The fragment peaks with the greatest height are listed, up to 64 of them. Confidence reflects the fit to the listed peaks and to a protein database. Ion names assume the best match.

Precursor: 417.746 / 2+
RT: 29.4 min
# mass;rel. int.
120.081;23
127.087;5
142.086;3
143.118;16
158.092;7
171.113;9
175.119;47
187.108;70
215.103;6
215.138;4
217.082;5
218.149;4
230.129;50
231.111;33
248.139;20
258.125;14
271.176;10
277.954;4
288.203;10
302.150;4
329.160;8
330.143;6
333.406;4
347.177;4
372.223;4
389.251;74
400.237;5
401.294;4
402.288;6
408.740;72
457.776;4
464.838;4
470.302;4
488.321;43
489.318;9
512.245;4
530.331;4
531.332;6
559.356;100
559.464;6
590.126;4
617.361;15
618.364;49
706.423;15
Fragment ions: 120.081 immonium F; 143.118 internal-AV-CO; 158.092 y1-NH3; 171.113 internal-AV; 175.119 y1; 215.138 internal-TL; 248.139 a2; 258.125 b2-H2O; 271.176 y2-NH3; 288.203 y2; 329.160 b3-H2O; 330.143 b3-NH3; 372.223 y3-NH3; 389.251 y3; 408.740 precursor-H2O 2+; 488.321 y4; 559.356 y5; 706.423 y6
Assignment: QFAVTLR [99%]
PTMs: none; Formula: C38H63N11O10; Monoisotopic mass: 833.4759 Da; Share of listed intensity explained: 61%; Bonds covered: 6 of 6; Organism: Escherichia coli; Order not fixed by the main ion series: none

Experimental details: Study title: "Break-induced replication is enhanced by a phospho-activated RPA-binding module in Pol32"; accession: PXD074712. Organisms in this study: Escherichia coli and Saccharomyces cerevisiae. Recorded for this sample: material: recombinant Trx-Pol32 RBM (aa 248-264) fusion protein expressed in E. coli; treatment: in vitro kinase reaction with TAP-tagged Cka2. Proteins were digested with trypsin. Instrument: Orbitrap Exploris 480; fragmentation: HCD.